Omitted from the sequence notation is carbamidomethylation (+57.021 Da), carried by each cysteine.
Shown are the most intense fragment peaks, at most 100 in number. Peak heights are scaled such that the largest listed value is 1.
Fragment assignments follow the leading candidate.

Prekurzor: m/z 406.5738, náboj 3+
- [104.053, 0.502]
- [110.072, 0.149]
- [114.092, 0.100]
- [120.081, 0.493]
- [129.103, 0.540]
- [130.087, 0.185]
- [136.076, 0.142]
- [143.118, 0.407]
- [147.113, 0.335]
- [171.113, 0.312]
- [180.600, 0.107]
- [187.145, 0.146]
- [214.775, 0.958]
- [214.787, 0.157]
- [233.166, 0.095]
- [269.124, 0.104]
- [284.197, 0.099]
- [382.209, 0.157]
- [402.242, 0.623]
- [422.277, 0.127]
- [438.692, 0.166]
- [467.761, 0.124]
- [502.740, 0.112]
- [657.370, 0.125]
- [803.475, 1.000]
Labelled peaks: {"104.053": "Imm-M", "120.081": "Imm-F", "129.103": "y1-H2O+", "130.087": "y1-NH3+", "143.118": "a2+", "147.113": "y1+", "171.113": "b2+", "269.124": "int. PGN", "284.197": "b3+", "382.209": "int. PGNI", "402.242": "y7++", "422.277": "y3+", "467.761": "y8++", "657.370": "int. PGNIFK", "803.475": "y7+"}
Rank 1: IGIMPGNIFKK
Probability correct: 0.99
Modifications: none; Molecular formula: C57H96N14O13S; Monoisotopic mass: 1216.7002 Da; Intensity explained: 71%; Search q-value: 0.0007; Source protein: Succinate--CoA ligase [ADP-forming] subunit alpha (sucD, B9L5I5); Precursor neutral mass: 1216.700 Da

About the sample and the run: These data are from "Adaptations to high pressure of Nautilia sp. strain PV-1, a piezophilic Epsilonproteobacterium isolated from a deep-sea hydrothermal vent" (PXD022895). Species of origin: Nautilia sp. PV-1. Experimental condition: strain: PV-1; material: cells; genome: NZ_CP026530. enzyme=trypsin. Analysis was carried out on Q Exactive HF.